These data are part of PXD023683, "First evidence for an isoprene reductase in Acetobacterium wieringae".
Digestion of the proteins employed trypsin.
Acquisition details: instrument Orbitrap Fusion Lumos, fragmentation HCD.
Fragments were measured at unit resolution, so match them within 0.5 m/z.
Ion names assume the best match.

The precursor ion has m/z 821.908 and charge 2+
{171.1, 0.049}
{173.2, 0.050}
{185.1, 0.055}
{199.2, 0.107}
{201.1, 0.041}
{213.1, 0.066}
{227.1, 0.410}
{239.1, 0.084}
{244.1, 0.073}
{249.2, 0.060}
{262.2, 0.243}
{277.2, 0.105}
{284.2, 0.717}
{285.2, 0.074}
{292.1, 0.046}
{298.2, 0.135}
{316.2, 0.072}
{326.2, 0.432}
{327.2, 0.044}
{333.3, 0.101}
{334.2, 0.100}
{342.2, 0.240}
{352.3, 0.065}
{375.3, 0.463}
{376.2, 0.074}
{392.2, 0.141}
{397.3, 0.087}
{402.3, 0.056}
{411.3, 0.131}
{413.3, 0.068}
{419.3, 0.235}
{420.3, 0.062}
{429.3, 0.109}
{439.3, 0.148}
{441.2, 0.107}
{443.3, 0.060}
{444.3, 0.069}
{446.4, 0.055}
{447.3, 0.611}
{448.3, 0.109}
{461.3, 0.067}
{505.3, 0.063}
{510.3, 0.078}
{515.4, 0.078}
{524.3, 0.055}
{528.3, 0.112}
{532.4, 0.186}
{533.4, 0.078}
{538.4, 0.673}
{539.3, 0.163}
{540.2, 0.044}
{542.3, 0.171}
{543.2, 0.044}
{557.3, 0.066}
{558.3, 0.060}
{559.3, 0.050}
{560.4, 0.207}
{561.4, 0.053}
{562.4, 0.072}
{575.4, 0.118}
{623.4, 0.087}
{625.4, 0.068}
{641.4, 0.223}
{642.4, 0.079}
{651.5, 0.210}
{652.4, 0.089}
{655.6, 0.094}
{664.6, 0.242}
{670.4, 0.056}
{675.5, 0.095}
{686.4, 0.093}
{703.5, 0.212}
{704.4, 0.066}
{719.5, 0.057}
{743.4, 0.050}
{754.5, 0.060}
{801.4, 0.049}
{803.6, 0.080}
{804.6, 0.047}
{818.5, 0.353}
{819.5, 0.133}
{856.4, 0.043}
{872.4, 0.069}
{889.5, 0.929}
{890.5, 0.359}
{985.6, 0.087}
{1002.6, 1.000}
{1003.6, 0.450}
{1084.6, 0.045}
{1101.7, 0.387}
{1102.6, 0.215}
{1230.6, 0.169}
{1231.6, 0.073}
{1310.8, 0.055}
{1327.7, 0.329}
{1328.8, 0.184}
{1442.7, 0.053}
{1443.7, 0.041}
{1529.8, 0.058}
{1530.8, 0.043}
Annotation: 333.3 (y2); 461.3 (y3); 575.4 (y4); 703.5 (y5); 818.5 (y6); 889.5 (y7); 1002.6 (y8); 1101.7 (y9); 1230.6 (y10); 1327.7 (y11); 664.6 (y11(2+)); 1442.7 (y12); 1529.8 (y13); 201.1 (b2); 413.3 (b4); 542.3 (b5); 641.4 (b6); 754.5 (b7); 443.3 (y3-18); 444.3 (y3-17); 557.3 (y4-18); 686.4 (y5-17); 801.4 (y6-17); 872.4 (y7-17); 985.6 (y8-17); 1084.6 (y9-17); 655.6 (y11-18(2+)); 298.2 (b3-18); 524.3 (b5-18); 623.4 (b6-18); 173.2 (a2); 543.2 (b5+i); 642.4 (b6+i); 704.4 (y5+i); 819.5 (y6+i); 890.5 (y7+i); 1003.6 (y8+i); 1102.6 (y9+i); 1231.6 (y10+i); 1328.8 (y11+i); 1443.7 (y12+i); 1530.8 (y13+i)
Best hit: ISDPEVIADQNQWK
Assignment confidence: 0.99
Other possibilities: none
Modifications: none
Order not shown by the fragments: W13-K14